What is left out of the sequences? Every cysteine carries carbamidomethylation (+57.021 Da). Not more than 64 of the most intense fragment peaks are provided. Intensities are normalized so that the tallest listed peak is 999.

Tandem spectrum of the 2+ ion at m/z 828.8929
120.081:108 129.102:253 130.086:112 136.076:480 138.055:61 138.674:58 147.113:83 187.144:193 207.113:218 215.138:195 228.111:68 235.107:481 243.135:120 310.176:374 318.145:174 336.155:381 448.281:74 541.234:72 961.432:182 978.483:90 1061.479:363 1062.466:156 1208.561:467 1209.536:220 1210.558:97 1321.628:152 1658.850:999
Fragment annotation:
147.113  y1 +K
310.176  y2 +Y
1061.479  y8
1321.628  y10 +LF
235.107  b2 +YA
336.155  b3 +T
129.102  y1-H2O
130.086  y1-NH3
318.145  b3-H2O
207.113  a2
187.144  internal TL-CO
215.138  internal TL
120.081  immonium F
136.076  immonium Y
Best match: YATLFTYEKDDYK (very high)
Formula: C78H109N15O25 | Calculated mass: 1655.7719 Da | Precursor error: -0.4 ppm | Explained intensity: 57% | Bonds covered: 5 of 12 | Protein: Peptidoglycan hydrolase (SAMN05444388_11381, A0A1M5UBY8) | Protein's organism: Flavobacterium johnsoniae | Observed mass: 1655.771 Da

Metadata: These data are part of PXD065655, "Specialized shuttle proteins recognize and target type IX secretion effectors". Derived from Flavobacterium johnsoniae. Conditions of this sample: strain: CJ1827 (streptomycin-resistant derivative of ATCC 17061); material: cell lysate; medium: Casitone Yeast Extract (CYE); extract: anti-GFP co-immunoprecipitation after DSSO cross-linking. Digestion: trypsin. Instrument: Q Exactive Plus. Fragment m/z values are singly charged equivalents where a charge could be assigned, and as recorded otherwise.